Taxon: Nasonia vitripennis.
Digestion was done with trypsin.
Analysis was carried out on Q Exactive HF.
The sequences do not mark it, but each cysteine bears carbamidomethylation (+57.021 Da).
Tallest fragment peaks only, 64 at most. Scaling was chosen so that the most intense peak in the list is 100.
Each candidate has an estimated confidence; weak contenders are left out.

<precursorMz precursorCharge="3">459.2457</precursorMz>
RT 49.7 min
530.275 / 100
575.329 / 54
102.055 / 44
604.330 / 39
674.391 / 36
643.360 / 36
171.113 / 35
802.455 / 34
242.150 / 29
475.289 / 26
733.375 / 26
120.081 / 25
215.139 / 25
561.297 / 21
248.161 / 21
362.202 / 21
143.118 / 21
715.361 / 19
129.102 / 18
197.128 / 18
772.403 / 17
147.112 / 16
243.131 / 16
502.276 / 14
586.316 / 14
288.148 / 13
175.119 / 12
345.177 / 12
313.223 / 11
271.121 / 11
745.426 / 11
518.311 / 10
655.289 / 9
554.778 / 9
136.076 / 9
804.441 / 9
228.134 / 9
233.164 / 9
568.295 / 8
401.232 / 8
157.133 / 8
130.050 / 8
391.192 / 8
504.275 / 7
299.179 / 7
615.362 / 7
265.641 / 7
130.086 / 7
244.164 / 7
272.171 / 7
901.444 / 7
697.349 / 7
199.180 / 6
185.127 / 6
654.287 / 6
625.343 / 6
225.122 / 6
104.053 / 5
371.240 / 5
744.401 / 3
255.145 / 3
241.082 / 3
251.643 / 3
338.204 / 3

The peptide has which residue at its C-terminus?
K (lysine).

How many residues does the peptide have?
A total of 11 residues.

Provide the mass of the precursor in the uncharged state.
Applying (m/z − 1.00728) × 3 yields 1374.715 Da.

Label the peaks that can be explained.
- 147.112: y1 +K
- 248.161: y2 +T
- 362.202: y3 +N
- 475.289: y4 +L
- 604.330: y5 +E
- 733.375: y6 +E
- 288.148: b2 +MR
- 401.232: b3 +I
- 530.275: b4 +E
- 265.641: b4++
- 643.360: b5 +L
- 772.403: b6 +E
- 901.444: b7 +E
- 129.102: y1-H2O
- 130.086: y1-NH3
- 345.177: y3-NH3
- 586.316: y5-H2O
- 715.361: y6-H2O
- 271.121: b2-NH3
- 625.343: b5-H2O
- 615.362: a5
- 744.401: a6
- 228.134: internal LN
- 102.055: Imm-E
- 104.053: Imm-M

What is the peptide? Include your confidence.
MRIELEELNTK (very strong)

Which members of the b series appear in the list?
b2, b3, b4, b5, b6 and b7.

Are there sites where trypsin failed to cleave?
No cut occurred after R2, so the count is 1.